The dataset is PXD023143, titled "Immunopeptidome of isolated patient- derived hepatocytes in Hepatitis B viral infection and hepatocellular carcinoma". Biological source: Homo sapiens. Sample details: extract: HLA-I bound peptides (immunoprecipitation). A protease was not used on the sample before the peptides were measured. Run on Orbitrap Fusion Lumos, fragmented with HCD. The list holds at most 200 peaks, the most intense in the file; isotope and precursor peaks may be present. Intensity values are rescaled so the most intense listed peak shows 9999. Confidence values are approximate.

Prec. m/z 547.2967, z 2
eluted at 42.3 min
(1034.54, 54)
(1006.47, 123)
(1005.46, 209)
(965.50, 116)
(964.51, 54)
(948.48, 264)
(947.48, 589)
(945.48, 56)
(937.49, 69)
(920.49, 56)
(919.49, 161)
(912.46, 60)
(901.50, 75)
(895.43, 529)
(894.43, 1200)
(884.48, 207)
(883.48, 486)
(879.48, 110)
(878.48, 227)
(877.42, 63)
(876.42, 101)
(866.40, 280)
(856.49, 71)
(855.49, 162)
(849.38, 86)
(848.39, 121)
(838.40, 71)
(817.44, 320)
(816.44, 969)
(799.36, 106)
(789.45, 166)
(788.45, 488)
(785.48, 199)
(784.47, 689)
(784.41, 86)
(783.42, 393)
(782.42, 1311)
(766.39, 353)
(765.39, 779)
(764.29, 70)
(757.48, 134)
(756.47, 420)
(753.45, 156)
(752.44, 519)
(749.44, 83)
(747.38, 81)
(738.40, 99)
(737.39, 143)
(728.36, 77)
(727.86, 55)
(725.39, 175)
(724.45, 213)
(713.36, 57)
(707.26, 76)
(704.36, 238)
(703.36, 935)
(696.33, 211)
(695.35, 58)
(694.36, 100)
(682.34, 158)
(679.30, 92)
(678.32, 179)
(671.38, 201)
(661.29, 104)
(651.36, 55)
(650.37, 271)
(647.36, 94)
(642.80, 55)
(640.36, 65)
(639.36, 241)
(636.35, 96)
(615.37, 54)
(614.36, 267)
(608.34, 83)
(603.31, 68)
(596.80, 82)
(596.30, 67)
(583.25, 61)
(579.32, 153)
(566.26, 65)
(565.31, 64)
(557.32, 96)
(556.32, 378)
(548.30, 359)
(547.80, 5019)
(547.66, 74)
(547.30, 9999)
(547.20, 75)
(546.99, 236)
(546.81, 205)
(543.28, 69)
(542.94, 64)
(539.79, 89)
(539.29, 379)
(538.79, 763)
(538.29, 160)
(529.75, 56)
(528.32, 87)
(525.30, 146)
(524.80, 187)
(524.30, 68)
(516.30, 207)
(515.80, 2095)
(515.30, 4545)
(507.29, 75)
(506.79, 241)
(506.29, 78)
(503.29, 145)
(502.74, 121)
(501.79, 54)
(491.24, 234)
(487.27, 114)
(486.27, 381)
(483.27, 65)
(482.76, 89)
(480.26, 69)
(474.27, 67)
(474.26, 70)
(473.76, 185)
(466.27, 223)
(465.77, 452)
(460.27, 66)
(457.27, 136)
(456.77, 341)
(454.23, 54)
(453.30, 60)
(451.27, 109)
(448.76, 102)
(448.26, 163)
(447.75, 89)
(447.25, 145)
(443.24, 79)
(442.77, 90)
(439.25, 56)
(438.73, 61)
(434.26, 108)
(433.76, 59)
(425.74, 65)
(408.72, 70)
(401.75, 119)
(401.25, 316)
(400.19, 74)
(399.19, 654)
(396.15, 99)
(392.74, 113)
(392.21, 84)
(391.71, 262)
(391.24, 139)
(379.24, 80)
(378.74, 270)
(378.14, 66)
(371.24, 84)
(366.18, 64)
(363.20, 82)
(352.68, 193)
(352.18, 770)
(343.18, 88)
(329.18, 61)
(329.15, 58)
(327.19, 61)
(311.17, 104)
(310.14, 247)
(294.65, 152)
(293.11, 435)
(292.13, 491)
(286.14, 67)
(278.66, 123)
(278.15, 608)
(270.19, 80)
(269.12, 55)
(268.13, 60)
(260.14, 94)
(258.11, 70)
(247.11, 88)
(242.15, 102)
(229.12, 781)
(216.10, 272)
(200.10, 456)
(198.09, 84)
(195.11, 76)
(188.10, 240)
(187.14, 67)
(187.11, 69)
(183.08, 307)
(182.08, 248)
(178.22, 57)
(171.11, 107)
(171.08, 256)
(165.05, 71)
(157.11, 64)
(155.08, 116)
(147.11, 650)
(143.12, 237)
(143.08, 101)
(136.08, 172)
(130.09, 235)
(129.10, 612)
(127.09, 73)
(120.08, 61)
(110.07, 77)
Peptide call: RTQGLM(+15.99)IMK
Chance of being right: 95%
Could also be: none close
Intensity explained: 54%; Bond coverage: 6 of 8; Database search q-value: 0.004; Protein match: Receptor-interacting serine/threonine-protein kinase 1 (RIPK1, Q13546); Taxon: Homo sapiens
Marked peaks: [(129.10, "y1-18"), (130.09, "y1-17"), (147.11, "y1"), (260.14, "y2-18"), (278.15, "y2"), (278.66, "b5(2+)"), (343.18, "b6-18(2+)"), (352.18, "b6(2+)"), (352.68, "b6(2+) M+1"), (391.24, "y3"), (408.72, "b7(2+)"), (443.24, "b4"), (515.30, "precursor-64(2+)"), (515.80, "precursor-64(2+) M+1"), (516.30, "precursor-64(2+) M+2"), (528.32, "a5"), (538.29, "precursor-18(2+)"), (547.30, "precursor(2+)"), (547.80, "precursor(2+) M+1"), (548.30, "precursor(2+) M+2"), (556.32, "b5"), (557.32, "b5 M+1"), (639.36, "b6-64"), (640.36, "b6-64 M+1"), (703.36, "b6"), (704.36, "b6 M+1"), (752.44, "b7-64"), (753.45, "b7-64 M+1"), (788.45, "a7"), (789.45, "a7 M+1"), (816.44, "b7"), (817.44, "b7 M+1"), (883.48, "b8-64"), (884.48, "b8-64 M+1"), (919.49, "a8"), (920.49, "a8 M+1"), (937.49, "y8"), (947.48, "b8"), (948.48, "b8 M+1")]
Probably co-isolated: RITDKGLQY/2 at m/z 547.30, with y1 182.08, b2 270.19, y2 310.14, b3 371.24, b4 486.27, y5 608.34, b5 614.36, b6 671.38, b7 784.47